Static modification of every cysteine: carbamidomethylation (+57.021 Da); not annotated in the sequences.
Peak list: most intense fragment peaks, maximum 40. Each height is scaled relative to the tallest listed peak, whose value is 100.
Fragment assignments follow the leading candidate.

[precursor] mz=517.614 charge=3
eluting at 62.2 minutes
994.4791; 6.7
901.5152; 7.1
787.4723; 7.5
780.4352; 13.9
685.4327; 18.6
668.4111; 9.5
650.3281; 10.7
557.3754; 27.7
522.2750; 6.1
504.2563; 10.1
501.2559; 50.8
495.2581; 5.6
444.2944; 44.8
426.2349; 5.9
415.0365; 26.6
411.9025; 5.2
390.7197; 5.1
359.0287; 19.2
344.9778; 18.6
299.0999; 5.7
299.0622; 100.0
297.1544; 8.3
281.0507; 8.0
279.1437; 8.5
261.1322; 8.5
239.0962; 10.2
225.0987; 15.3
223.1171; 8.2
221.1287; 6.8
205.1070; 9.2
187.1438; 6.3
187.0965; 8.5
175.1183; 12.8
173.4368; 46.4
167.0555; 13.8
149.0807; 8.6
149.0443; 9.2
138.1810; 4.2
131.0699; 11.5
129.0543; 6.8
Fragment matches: 175.1183 is y1 +R | 444.2944 is y4 +GIV | 557.3754 is y5 +I | 685.4327 is y6 +Q | 901.5152 is y8 +SE | 225.0987 is b2 +SH | 522.2750 is b5 +PSL | 650.3281 is b6 +Q | 668.4111 is y6-NH3 | 504.2563 is b5-H2O | 426.2349 is int. PSLQ
ID: SHPSLQSEQIGIVR
Reliability: firm
Runners-up: none
Chemical formula: C66H111N21O22
Calculated monoisotopic mass: 1549.8213 Da
Backbone bonds with an ion: 7 of 13
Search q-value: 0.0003
Protein: E3 ubiquitin-protein ligase MYCBP2 (Mycbp2, Q7TPH6)
Observed mass: 1549.820 Da

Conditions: The sample derives from Mus musculus. Conditions of this sample: material: testis lysate; treatment: SLX/SLXL1 antibody immunoprecipitation. Enzymatic digestion was performed using trypsin. Method used for fragmentation: HCD.